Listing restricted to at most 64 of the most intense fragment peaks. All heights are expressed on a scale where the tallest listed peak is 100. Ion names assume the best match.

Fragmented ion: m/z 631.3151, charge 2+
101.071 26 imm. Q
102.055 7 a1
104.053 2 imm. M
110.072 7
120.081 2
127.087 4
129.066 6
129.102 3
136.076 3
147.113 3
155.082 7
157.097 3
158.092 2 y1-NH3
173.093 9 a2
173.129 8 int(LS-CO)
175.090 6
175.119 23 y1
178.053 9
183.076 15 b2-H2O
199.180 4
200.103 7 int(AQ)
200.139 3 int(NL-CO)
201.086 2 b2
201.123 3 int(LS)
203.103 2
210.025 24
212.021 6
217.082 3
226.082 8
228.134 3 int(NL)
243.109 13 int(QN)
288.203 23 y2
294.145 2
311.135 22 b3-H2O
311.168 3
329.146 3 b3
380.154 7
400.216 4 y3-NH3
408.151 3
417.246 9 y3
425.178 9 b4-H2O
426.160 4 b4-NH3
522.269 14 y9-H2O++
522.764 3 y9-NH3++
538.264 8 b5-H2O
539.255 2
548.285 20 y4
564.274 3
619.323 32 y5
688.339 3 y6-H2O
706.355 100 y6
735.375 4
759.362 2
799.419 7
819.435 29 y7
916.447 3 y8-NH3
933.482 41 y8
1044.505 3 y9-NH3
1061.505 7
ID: EAQNLSAMEIR (prob. 0.99)
Modifications: none
Chemical formula: C51H88N16O19S
Calculated monoisotopic mass: 1260.6132 Da
Precursor mass error: +1.9 ppm
Intensity explained: 76%
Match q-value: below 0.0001
Protein: Isoleucine--tRNA ligase, mitochondrial (IARS2, Q9NSE4)
Residues: 171-181
Residues the ladder does not order: E1-A2

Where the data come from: Organism(s): Homo sapiens. The sample: strain: U2OS; material: cells. Protein cleavage by trypsin. Analysis was carried out on Q Exactive.